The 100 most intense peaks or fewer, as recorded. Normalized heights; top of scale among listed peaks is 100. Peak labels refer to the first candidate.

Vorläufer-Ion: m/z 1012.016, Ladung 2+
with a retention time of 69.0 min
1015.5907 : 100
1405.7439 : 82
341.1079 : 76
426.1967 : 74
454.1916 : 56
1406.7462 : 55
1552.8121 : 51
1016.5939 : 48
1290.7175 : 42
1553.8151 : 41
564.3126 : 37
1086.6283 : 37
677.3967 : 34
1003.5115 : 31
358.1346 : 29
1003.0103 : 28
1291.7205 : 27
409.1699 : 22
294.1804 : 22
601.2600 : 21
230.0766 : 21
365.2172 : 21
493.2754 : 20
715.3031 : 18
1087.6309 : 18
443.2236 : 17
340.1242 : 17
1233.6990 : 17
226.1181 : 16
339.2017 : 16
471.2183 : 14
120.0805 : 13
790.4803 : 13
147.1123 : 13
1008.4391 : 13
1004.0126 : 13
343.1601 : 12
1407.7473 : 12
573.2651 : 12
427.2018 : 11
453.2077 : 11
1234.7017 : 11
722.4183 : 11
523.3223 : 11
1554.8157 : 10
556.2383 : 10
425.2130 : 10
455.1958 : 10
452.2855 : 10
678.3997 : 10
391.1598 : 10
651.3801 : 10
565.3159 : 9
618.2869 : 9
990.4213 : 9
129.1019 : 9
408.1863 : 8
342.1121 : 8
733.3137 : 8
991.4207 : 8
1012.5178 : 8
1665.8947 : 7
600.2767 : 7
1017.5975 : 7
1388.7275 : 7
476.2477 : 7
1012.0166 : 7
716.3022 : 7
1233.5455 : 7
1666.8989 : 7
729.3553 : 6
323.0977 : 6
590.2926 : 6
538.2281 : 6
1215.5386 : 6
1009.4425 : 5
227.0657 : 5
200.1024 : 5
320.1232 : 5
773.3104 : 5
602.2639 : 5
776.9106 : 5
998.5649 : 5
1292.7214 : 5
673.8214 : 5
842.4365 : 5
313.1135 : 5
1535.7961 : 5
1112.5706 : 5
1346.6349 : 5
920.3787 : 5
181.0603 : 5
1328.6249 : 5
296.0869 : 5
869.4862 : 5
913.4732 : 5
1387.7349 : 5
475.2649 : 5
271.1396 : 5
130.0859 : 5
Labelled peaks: y1 (147.1123) | y2 (294.1804) | y3 (365.2172) | y4 (493.2754) | y5 (564.3126) | y6 (677.3967) | y7 (790.4803) | y9 (1015.5907) | y10 (1086.6283) | y11 (1233.6990) | y12 (1290.7175) | y13 (1405.7439) | y14 (1552.8121) | y14^2 (776.9106) | y15 (1665.8947) | b3 (358.1346) | b4 (471.2183) | b5 (618.2869) | b6 (733.3137) | b9 (1008.4391) | b11 (1233.5455) | b12 (1346.6349) | y1-H2O (129.1019) | y1-NH3 (130.0859) | y4-H2O (475.2649) | y4-NH3 (476.2477) | y9-NH3 (998.5649) | y13-NH3 (1388.7275) | y14-NH3 (1535.7961) | b2-NH3 (227.0657) | b3-H2O (340.1242) | b3-NH3 (341.1079) | b4-H2O (453.2077) | b4-NH3 (454.1916) | b5-H2O (600.2767) | b5-NH3 (601.2600) | b6-H2O (715.3031) | b7-NH3 (773.3104) | b8-NH3 (920.3787) | b9-H2O (990.4213) | b11-H2O (1215.5386) | b12-H2O (1328.6249) | a4 (443.2236) | a5 (590.2926) | prec-H2O^2 (1003.0103) | prec^2 (1012.0166) | int(AQ) (200.1024) | int(PQ) (226.1181) | int(N(deam)N) (230.0766) | int(AQA) (271.1396) | int(FN(deam)G) (320.1232) | int(PQI) (339.2017) | int(N(deam)NI) (343.1601) | int(N(deam)GFA) (391.1598) | int(PQIL) (452.2855) | int(PQILA) (523.3223) | int(PQILAQ) (651.3801) | Imm-F (120.0805) | b3-NH3 iso1 (342.1121) | b4-NH3 iso1 (455.1958) | y5 iso1 (565.3159) | b5-NH3 iso1 (602.2639) | y6 iso1 (678.3997) | b6-H2O iso1 (716.3022) | b9-H2O iso1 (991.4207) | prec-H2O^2 iso1 (1003.5115) | prec-H2O^2 iso2 (1004.0126) | b9 iso1 (1009.4425) | prec^2 iso1 (1012.5178) | y9 iso1 (1016.5939) | y9 iso2 (1017.5975) | y10 iso1 (1087.6309) | y11 iso1 (1234.7017) | y12 iso1 (1291.7205) | y12 iso2 (1292.7214) | y13 iso1 (1406.7462) | y13 iso2 (1407.7473) | y14 iso1 (1553.8151) | y14 iso2 (1554.8157) | y15 iso1 (1666.8989)
Proposed peptide: QN(deam)NIFN(deam)GFAPQILAQAFK
Estimated probability: 98%
Other candidates: none
PTMs: deamidation on N2 and deamidation on N6
Molecular formula: C94H139N23O27
Explained intensity: 87%
Bond coverage: 14 of 17
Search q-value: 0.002
Precursor neutral mass: 2022.017 Da
Order taken from the database: Q1-N3, P10-Q11

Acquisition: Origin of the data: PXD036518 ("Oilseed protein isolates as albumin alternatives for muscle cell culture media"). Recorded for this sample: organism: Brassica napus; material: rapeseed protein isolate; extract: alkaline extraction, acid precipitation, soluble at pH 7.2, ultrafiltration 3 kDa. The proteins were cleaved with trypsin. Instrument = Orbitrap Exploris 480; fragmentation = HCD.